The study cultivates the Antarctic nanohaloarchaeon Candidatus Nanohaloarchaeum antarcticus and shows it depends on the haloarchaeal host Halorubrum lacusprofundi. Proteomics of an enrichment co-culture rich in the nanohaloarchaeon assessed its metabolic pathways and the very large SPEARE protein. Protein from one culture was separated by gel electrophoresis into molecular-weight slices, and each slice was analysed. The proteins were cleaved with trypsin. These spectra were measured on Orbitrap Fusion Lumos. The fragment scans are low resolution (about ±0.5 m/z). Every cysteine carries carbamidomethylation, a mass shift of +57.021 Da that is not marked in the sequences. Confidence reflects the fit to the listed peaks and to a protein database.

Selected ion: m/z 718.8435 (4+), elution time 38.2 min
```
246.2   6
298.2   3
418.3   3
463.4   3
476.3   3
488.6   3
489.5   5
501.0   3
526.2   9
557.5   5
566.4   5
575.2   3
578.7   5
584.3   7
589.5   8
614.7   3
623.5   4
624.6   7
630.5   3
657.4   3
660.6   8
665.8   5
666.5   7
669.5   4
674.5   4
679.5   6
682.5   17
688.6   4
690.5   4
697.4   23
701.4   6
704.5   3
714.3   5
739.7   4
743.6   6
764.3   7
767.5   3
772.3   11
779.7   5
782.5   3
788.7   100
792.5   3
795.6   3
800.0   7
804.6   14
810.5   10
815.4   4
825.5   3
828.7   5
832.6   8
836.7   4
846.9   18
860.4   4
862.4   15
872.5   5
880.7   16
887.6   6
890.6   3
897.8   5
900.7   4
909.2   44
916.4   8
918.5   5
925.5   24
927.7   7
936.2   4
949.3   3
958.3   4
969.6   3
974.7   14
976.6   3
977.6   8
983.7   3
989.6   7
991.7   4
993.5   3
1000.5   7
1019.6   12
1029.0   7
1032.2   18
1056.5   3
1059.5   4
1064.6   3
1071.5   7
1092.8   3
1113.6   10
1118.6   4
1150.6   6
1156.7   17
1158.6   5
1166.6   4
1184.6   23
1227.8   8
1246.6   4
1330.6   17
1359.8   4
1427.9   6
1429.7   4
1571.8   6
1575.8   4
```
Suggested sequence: MHSLDLIDMGAIPDDRVMSDLEGDVK (0.99)
Observed mass: 2871.345 Da | Residues whose order the peaks leave open: M1-D5, P13-V17, S19-D20, L21-E22, G23-D24, V25-K26
Matched peaks:
246.2,y_2 +VK
418.3,y_4 +GD
660.6,y_6 +LE
862.4,y_8 +SD
993.5,y_9 +M
1575.8,y_14
788.7,y_14^2
526.2,y_14^3
880.7,y_16^2 +AI
909.2,y_17^2 +G
974.7,y_18^2 +M
1032.2,y_19^2 +D
584.3,b_5
697.4,b_6 +L
810.5,b_7 +I
925.5,b_8 +D
1056.5,b_9 +M
1113.6,b_10 +G
1184.6,b_11 +A
792.5,b_7-18
1166.6,b_11-18
1156.7,a_11
682.5,y_12^2 or y_19-18^3